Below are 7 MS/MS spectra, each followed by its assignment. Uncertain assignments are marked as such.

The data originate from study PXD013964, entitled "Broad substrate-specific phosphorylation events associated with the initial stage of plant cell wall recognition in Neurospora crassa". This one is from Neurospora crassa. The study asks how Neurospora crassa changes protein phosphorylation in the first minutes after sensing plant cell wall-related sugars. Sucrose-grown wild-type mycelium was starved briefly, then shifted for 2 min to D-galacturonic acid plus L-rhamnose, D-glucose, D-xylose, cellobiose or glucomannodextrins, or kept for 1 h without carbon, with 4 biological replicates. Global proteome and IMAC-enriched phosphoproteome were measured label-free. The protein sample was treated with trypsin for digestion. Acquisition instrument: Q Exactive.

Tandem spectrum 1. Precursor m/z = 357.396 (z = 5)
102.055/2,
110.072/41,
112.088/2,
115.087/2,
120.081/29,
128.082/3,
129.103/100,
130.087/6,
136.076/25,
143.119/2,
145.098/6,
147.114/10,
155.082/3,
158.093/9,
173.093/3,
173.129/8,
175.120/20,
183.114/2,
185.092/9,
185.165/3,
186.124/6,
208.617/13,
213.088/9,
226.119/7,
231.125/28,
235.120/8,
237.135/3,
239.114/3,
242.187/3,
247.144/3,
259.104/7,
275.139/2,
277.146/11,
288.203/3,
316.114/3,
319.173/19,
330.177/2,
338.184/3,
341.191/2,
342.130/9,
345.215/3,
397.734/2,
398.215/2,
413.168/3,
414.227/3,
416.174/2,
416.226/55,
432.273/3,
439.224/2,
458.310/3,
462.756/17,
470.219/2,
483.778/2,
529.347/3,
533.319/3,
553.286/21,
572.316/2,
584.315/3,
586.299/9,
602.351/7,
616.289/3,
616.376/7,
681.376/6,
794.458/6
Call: LYKPDEATALKHPSGR (0.90)
Molecular formula: C79H127N23O24
Theoretical neutral mass: 1781.9424 Da
From protein: Multifunctional protein pyr-3 (pyr-3, Q7S8A6)
Residues: 210-225
Organism: Neurospora crassa
Residues whose order the peaks leave open: L1-A7, T8-A9, S14-G15
Fragment assignments: 102.055 E immonium, 110.072 H immonium, 112.088 R-NH3 immonium, 136.076 Y immonium, 158.093 y1-NH3, 175.120 y1, 208.617 y4++, 277.146 y5++, 316.114 internal-DEA, 319.173 y3, 341.191 y6++, 342.130 internal-PDE, 397.734 y7++, 398.215 y4-H2O, 413.168 internal-PDEA, 416.226 y4, 483.778 y9++, 553.286 y5, 681.376 y6, 794.458 y7

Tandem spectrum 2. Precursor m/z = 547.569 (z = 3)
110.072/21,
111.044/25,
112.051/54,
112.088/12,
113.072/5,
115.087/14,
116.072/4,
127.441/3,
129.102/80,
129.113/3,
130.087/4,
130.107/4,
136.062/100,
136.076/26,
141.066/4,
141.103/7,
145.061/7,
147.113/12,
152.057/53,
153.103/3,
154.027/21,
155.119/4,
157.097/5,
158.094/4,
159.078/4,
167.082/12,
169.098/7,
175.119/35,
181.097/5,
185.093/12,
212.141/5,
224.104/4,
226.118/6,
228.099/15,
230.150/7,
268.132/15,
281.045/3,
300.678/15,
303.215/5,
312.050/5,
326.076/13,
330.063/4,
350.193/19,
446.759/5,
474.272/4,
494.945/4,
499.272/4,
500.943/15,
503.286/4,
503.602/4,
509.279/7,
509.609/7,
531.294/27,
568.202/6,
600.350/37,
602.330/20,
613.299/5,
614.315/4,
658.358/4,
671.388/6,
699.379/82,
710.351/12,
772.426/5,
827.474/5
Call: GGSS(ph)DAENATAPAEKR (0.50); else GGS(ph)SDAENATAPAEKR (0.35)
The fragments leave the site open.
From protein: calcium/calmodulin-dependent protein kinase (camk-1, V5IQT6)
Residues: 354-369
Organism: Neurospora crassa
Fragment assignments (best match): 112.088 R-NH3 immonium, 129.113 R immonium, 158.094 y1-NH3, 175.119 y1, 300.678 y5++, 303.215 y2, 503.286 y4, 600.350 y5, 671.388 y6, 772.426 y7

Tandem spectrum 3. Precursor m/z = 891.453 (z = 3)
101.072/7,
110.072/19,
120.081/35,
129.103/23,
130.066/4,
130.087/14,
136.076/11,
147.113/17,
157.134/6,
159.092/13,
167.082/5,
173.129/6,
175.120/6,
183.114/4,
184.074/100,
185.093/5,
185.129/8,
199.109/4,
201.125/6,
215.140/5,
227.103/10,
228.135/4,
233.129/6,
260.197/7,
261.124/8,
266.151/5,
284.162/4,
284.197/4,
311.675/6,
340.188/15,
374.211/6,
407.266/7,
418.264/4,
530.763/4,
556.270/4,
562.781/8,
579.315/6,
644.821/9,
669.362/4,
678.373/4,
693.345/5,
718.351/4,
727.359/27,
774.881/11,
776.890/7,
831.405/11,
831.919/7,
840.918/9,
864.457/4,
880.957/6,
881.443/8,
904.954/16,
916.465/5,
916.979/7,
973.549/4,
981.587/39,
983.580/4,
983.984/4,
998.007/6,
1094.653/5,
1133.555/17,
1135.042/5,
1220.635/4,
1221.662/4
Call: RPPRDEFPEITDVQQWVGDFLK (0.99)
Molecular formula: C122H182N32O36
Theoretical neutral mass: 2671.3395 Da
From protein: Chromosome segregation protein Cse1 (NCU04104, Q1K6V2)
Residues: 907-928
Organism: Neurospora crassa
Residues whose order the peaks leave open: R1-D5, E6-E9, T11-D12, G18-D19
Fragment assignments: 101.072 Q immonium, 120.081 F immonium, 129.103 y1-H2O, 130.087 y1-NH3, 147.113 y1, 159.092 W immonium, 260.197 y2, 311.675 b5++, 340.188 internal-PEI, 407.266 y3, 562.781 b9++, 579.315 y5, 678.373 y6, 718.351 y12++, 727.359 b12++, 776.890 b13++, 831.919 b14-H2O++, 840.918 b14++, 864.457 y7, 881.443 b7-NH3, 904.954 b15++, 998.007 b16++, 1133.555 b19++

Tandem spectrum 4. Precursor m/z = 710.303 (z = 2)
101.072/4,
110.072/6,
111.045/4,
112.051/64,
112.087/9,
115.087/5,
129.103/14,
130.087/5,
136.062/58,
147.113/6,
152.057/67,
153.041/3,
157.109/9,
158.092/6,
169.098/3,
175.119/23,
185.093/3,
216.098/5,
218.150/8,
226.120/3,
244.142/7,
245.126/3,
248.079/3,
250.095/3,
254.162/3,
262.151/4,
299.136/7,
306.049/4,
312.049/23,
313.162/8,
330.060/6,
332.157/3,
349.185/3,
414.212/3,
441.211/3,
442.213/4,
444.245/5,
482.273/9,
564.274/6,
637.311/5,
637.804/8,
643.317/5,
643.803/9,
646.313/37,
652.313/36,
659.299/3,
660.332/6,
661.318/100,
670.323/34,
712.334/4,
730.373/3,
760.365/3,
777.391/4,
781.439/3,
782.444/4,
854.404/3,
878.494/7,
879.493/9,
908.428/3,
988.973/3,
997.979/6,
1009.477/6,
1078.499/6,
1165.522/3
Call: RSS(ph)TMNVSQSSR (0.90); else RS(ph)STMNVSQSSR (0.05)
The fragments leave the site open.
Molecular formula: C50H91N20O24PS
Theoretical neutral mass: 1418.5973 Da
From protein: E3 ubiquitin-protein ligase TOM1-like (B11B22.010, Q9P4Z1)
Residues: 323-334
Organism: Neurospora crassa
Residues whose order the peaks leave open: R1-S2, N6-V7, S8-Q9
Fragment assignments (best match): 101.072 Q immonium, 112.087 R-NH3 immonium, 157.109 y1-H2O, 158.092 y1-NH3, 175.119 y1, 244.142 b2, 245.126 y2-NH3, 262.151 y2, 313.162 b3-H3PO4, 332.157 y3-NH3, 349.185 y3, 414.212 b4-H3PO4, 564.274 y5, 646.313 y6-NH3, 659.299 b6-H3PO4, 661.318 p-H3PO4++, 760.365 y7-NH3, 777.391 y7, 908.428 y8, 1009.477 y9, 1078.499 y10-H3PO4, 1165.522 y11-H3PO4

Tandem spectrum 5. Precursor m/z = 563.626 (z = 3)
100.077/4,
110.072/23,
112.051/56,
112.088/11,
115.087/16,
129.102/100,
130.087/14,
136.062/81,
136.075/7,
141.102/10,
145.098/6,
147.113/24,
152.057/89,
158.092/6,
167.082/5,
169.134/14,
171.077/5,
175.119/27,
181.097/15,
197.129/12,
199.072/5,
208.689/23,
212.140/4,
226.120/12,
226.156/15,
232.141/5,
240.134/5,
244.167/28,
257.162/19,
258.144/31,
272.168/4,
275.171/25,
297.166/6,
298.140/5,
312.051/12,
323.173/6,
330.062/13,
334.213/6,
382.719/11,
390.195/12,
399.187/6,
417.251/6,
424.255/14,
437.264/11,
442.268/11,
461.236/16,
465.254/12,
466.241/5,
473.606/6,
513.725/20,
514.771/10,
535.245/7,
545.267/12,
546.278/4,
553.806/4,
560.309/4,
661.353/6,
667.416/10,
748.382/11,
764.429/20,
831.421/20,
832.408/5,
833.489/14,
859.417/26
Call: ATKDTVAAPS(ph)PKPTPK (0.90)
Molecular formula: C71H122N19O26P
Theoretical neutral mass: 1687.8546 Da
From protein: RRM domain-containing protein (NCU08518, Q7SBX5)
Residues: 53-68
Organism: Neurospora crassa
Residues whose order the peaks leave open: A1-A8, P9-S10, P11-K12, P13-T14
Fragment assignments: 129.102 y1-H2O, 130.087 y1-NH3, 145.098 a2, 147.113 y1, 226.156 y2-H2O, 244.167 y2, 334.213 y6++, 399.187 b4-NH3, 417.251 y8-H3PO4++, 424.255 y4-H2O, 442.268 y4, 466.241 y8++, 667.416 y6, 833.489 y8-H3PO4

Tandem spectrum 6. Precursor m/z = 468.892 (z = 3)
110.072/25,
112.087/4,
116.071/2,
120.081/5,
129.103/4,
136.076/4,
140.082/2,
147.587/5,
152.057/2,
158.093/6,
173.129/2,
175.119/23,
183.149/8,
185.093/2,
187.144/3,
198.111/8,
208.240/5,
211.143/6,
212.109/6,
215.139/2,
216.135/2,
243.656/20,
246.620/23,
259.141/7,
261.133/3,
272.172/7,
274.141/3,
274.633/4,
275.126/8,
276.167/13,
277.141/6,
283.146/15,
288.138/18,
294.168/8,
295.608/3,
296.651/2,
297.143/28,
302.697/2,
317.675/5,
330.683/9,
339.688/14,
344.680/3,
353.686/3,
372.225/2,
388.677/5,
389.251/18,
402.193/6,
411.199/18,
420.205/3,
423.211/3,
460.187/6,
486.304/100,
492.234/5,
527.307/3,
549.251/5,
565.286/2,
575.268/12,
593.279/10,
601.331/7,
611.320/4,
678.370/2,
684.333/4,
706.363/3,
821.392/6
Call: HRES(ph)TLDPLTR (0.95)
Molecular formula: C55H94N19O22P
Theoretical neutral mass: 1403.6558 Da
From protein: Vacuolar membrane PQ loop repeat protein (gpr-6, Q1K6E4)
Residues: 164-174
Organism: Neurospora crassa
Residues whose order the peaks leave open: H1-R2, T5-L6
Fragment assignments: 110.072 H immonium, 112.087 R-NH3 immonium, 147.587 b2++, 158.093 y1-NH3, 175.119 y1, 183.149 internal-PL-CO, 187.144 internal-TL-CO, 211.143 internal-PL, 212.109 b3++, 215.139 internal-TL, 243.656 y4++, 246.620 b4-H3PO4++, 259.141 y2-NH3, 276.167 y2, 277.141 b2-NH3, 294.168 b2, 295.608 b4++, 297.143 b5-H3PO4++, 353.686 b6-H3PO4++, 372.225 y3-NH3, 389.251 y3, 411.199 b7-H3PO4++, 423.211 b3, 460.187 b7++, 486.304 y4, 492.234 b4-H3PO4, 593.279 b5-H3PO4, 601.331 y5, 706.363 b6-H3PO4, 821.392 b7-H3PO4

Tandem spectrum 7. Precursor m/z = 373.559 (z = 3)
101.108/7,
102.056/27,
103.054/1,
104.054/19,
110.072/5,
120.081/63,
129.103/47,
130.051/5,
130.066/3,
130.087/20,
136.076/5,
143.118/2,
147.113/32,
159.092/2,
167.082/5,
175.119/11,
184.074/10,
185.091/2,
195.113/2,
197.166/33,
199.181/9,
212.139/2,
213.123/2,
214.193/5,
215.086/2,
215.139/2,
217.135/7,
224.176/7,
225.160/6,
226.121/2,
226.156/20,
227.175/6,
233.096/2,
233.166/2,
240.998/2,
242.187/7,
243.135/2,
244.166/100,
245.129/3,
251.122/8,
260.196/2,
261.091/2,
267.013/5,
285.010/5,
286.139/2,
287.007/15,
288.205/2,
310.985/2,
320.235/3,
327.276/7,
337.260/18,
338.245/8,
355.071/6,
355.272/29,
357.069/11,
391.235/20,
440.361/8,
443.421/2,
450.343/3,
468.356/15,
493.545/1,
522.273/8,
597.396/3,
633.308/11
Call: KLLIEMFPK (0.99)
Molecular formula: C54H91N11O12S
Theoretical neutral mass: 1117.6569 Da
From protein: Methyltransferase (NCU05301, Q7S8Z9)
Residues: 743-751
Organism: Neurospora crassa
Residues whose order the peaks leave open: K1-L2
Fragment assignments: 101.108 a1, 102.056 E immonium, 104.054 M immonium, 120.081 F immonium, 129.103 y1-H2O, 130.087 y1-NH3, 147.113 y1, 199.181 internal-LL-CO, 214.193 a2, 215.139 internal-IE-CO, 217.135 internal-FP-CO, 224.176 b2-H2O, 225.160 b2-NH3, 226.156 y2-H2O, 227.175 internal-LL, 233.096 internal-EM-CO, 242.187 b2, 243.135 internal-IE, 244.166 y2, 245.129 internal-FP, 261.091 internal-EM, 327.276 a3, 337.260 b3-H2O, 338.245 b3-NH3, 355.272 b3, 391.235 y3, 440.361 a4, 450.343 b4-H2O, 468.356 b4, 522.273 y4, 597.396 b5, 633.308 y5-H2O